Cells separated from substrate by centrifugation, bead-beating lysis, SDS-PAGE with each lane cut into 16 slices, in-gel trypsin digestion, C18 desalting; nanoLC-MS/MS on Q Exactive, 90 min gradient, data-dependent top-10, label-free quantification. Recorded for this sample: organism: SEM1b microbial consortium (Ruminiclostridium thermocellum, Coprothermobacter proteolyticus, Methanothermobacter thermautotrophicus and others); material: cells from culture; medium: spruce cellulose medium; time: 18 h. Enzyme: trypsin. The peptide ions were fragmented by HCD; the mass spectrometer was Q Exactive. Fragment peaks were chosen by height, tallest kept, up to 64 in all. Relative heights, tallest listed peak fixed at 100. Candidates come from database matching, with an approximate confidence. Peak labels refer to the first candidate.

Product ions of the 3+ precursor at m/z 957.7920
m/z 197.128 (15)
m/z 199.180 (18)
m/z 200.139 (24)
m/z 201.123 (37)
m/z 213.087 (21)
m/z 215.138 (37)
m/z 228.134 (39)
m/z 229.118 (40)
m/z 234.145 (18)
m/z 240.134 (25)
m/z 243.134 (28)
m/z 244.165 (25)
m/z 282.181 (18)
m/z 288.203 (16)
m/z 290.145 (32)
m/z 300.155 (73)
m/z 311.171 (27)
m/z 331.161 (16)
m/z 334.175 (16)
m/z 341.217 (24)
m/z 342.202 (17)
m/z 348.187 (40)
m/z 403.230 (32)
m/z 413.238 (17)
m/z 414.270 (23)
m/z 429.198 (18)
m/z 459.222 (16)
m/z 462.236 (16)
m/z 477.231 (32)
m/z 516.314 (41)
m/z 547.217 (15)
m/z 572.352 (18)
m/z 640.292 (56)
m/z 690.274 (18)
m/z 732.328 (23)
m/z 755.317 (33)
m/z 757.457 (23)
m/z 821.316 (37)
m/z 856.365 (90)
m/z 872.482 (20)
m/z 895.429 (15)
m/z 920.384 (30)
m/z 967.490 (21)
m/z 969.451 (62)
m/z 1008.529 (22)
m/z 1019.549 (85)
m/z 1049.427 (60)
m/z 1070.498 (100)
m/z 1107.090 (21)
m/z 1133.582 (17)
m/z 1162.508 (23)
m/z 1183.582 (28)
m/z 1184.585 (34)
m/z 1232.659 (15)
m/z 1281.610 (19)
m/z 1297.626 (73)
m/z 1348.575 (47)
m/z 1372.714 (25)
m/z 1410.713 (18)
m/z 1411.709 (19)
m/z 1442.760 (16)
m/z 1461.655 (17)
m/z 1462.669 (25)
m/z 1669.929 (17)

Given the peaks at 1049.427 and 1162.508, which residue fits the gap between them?
The spacing comes out at 113.081. That corresponds to leucine or isoleucine (L/I), residue mass 113.084.

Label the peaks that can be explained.
| m/z | ion |
|---|---|
| 197.128 | int LT-H2O |
| 200.139 | int IN-CO |
| 201.123 | int VE-CO |
| 215.138 | int LT |
| 228.134 | int IN |
| 229.118 | int VE |
| 234.145 | y2 |
| 243.134 | int EI |
| 300.155 | int IAD |
| 331.161 | y3-NH3 |
| 341.217 | int LIN |
| 342.202 | int VEI |
| 348.187 | y3 |
| 413.238 | int VEIA |
| 429.198 | int EIAD |
| 459.222 | y4-H2O |
| 477.231 | y4 |
| 640.292 | y5 |
| 690.274 | b6 |
| 755.317 | y6 |
| 821.316 | b7 |
| 856.365 | y7 |
| 920.384 | b8 |
| 967.490 | y17-H2O++ |
| 969.451 | y8 |
| 1049.427 | b9 |
| 1070.498 | y9 |
| 1162.508 | b10 |
| 1183.582 | y10 |
| 1184.585 | y10 isotope |
| 1297.626 | y11 |
| 1348.575 | b12 |
| 1410.713 | y12 |
| 1411.709 | y12 isotope |
| 1461.655 | b13 |
| 1462.669 | b13 isotope |

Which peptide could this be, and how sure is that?
GMKEEDMVEIADLINLTITDYENSK, firm, 99%

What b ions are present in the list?
b6, b7, b8, b9, b10, b12 and b13.